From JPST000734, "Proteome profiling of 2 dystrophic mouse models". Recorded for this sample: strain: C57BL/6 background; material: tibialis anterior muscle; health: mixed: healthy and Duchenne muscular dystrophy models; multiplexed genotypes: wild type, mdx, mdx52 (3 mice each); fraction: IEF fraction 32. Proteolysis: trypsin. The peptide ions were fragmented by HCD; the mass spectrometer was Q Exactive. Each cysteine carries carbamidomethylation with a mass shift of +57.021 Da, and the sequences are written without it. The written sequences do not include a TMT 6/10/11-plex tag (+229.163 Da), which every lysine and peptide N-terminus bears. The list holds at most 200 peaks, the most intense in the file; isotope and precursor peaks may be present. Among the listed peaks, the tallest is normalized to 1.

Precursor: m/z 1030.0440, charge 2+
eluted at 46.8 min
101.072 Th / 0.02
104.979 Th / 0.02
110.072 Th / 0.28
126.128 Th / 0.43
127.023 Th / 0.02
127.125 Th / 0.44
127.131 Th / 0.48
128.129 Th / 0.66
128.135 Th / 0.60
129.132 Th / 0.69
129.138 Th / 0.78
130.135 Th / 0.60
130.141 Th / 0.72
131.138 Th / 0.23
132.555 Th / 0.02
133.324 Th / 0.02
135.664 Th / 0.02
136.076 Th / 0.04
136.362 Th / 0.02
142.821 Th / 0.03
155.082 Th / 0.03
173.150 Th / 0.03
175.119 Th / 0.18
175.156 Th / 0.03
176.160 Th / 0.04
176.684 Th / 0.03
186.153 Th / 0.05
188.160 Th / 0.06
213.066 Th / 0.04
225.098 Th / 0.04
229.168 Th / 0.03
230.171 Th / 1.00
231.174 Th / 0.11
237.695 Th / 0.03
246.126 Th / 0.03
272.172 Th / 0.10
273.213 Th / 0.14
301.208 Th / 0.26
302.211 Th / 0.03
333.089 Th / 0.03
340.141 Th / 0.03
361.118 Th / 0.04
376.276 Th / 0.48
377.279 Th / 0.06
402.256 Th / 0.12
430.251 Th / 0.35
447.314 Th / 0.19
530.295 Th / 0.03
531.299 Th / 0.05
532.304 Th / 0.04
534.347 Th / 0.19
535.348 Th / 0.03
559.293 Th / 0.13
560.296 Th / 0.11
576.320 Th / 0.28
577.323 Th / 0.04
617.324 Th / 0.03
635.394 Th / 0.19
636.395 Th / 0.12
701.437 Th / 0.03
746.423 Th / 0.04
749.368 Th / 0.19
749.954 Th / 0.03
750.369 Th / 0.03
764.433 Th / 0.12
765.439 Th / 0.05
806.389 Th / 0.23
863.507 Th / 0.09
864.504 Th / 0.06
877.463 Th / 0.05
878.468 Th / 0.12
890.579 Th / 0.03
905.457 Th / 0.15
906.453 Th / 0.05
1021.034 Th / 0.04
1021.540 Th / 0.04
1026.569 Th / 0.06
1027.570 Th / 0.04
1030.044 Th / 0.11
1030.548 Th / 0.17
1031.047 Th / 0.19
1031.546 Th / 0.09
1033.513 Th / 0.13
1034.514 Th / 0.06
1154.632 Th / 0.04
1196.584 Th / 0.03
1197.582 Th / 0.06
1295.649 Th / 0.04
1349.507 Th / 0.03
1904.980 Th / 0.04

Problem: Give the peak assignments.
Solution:
376.276: y1
447.314: y2
534.347: y3
635.394: y4
764.433: y5
863.507: y6
1026.569: y7
1154.632: y8
301.208: b1
430.251: b2
559.293: b3
749.368: b4
806.389: b5
905.457: b6
1033.513: b7
1196.584: b8
1295.649: b9
746.423: y5-H2O
273.213: a1
402.256: a2
531.299: a3
877.463: a6
1021.034: prec-H2O^2+
1030.044: prec^2+
101.072: immonium Q
136.076: immonium Y
230.171: cleaved tag
126.128: reporter
127.125: reporter
127.131: reporter
128.129: reporter
128.135: reporter
129.132: reporter
129.138: reporter
130.135: reporter
130.141: reporter
131.138: reporter
231.174: cleaved tag iso1
302.211: b1 iso1
377.279: y1 iso1
532.304: a3 iso1
535.348: y3 iso1
636.395: y4 iso1
750.369: b4 iso1
765.439: y5 iso1
864.504: y6 iso1
906.453: b6 iso1
1021.540: prec-H2O^2+ iso1
1027.570: y7 iso1
1030.548: prec^2+ iso1
1031.047: prec^2+ iso2
1031.546: prec^2+ iso3
1034.514: b7 iso1

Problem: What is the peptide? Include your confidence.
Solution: AEEW(+3.99)GVQYVETSAK
Certainty: strong, 90%

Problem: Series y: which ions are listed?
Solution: y1, y2, y3, y4, y5, y6, y7 and y8.